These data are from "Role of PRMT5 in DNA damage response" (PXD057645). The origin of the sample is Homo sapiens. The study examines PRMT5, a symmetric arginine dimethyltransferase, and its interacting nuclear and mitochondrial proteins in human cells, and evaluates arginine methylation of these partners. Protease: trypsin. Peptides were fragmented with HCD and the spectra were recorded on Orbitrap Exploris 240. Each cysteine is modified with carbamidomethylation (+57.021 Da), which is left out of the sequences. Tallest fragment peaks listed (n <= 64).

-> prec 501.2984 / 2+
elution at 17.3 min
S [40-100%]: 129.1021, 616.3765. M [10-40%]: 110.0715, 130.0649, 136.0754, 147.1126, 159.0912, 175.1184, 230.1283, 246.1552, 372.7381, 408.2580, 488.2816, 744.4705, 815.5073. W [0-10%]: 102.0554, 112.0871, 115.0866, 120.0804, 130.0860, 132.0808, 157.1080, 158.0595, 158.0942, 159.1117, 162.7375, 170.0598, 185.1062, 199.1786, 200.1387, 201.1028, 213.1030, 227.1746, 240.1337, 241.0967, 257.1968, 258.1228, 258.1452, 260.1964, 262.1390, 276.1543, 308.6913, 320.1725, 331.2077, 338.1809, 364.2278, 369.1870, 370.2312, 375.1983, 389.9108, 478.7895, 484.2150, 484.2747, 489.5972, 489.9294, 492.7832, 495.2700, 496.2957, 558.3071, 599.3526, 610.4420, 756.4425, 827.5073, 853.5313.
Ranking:
#1 WAKKIEAR - 99%
Chemical formula: C46H76N14O11; Monoisotopic mass: 1000.5818 Da; Precursor error: +0.4 ppm; Matched intensity: 52%; Bonds covered: 7 of 7; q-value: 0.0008; Protein: Large ribosomal subunit protein eL14 (RPL14, P50914); Precursor neutral mass: 1000.582 Da
Fragment matches: 102.0554: imm(E), 112.0871: imm(R-NH3), 157.1080: y_1-H2O, 158.0942: y_1-NH3, 159.0912: imm(W), 175.1184: y_1, 200.1387: int. AK, 230.1283: a_2, 246.1552: y_2, 257.1968: int. KK, 258.1228: b_2, 308.6913: y_5^2+, 364.2278: y_6-NH3^2+, 369.1870: b_3-NH3, 372.7381: y_6^2+, 375.1983: y_3, 408.2580: y_7^2+, 488.2816: y_4, 492.7832: precursor-NH3^2+, 599.3526: y_5-NH3, 616.3765: y_5, 744.4705: y_6, 756.4425: b_6, 815.5073: y_7